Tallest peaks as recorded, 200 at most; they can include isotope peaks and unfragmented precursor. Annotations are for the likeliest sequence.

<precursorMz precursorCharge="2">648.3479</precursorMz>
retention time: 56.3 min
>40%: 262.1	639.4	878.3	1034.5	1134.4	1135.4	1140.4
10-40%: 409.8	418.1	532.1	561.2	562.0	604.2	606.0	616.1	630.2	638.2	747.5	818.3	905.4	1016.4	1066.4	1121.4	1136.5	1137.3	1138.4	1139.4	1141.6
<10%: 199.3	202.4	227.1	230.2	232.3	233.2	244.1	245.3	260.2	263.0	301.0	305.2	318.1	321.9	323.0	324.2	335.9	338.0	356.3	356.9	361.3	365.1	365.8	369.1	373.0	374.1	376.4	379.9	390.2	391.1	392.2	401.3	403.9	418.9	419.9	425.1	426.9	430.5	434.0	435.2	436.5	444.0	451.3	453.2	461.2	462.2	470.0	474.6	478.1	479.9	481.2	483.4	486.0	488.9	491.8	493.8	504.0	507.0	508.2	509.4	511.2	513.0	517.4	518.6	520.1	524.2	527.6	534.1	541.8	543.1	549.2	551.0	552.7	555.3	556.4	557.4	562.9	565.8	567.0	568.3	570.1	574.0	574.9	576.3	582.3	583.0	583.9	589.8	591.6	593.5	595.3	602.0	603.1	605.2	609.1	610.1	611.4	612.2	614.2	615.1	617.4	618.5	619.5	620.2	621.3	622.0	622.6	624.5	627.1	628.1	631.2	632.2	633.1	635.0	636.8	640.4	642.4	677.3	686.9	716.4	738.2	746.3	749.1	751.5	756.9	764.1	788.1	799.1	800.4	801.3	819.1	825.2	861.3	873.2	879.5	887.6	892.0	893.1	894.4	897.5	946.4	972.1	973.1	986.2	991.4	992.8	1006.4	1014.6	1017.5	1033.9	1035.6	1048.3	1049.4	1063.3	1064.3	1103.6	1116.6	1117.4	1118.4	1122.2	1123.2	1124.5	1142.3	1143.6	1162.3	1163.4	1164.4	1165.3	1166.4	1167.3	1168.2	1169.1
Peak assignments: 262.1 = y2; 478.1 = y4; 549.2 = y5; 677.3 = y6; 764.1 = y7; 878.3 = y8; 418.1 = b1; 747.5 = b4; 818.3 = b5; 905.4 = b6; 1034.5 = b7; 1121.4 = b8; 461.2 = y4-NH3; 861.3 = y8-NH3; 801.3 = b5-NH3; 1016.4 = b7-H2O; 390.2 = a1; 532.1 = b2 or y5-NH3; 639.4 = precursor-H2O^2+; 879.5 = y8 isotope; 1017.5 = b7-H2O isotope; 1035.6 = b7 isotope
Proposed peptide: [+304.2071]-INSQASESR
Assignment confidence: 0.99
Not ruled out: none in contention
Modified residues: a TMTpro tag on the N-terminus
Mass error: +0.8 ppm
Bonds covered: 8 of 8
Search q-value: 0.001
Species: Homo sapiens
Neutral mass: 1294.681 Da
Residues whose order the peaks leave open: none

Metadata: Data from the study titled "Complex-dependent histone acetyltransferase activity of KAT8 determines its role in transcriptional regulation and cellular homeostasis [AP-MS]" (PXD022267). Taxon: Homo sapiens. Sample details: strain: THP-1; material: cells, anti-FLAG immunoprecipitate; treatment: anti-FLAG pull-down; mixed bait: parental, FLAG-KANSL2, FLAG-KANSL3, FLAG-KAT8. The protease used was trypsin. The spectra come from Orbitrap Fusion Lumos, and fragmentation was by CID. Fragment masses are of low resolution, good to about 0.5 m/z.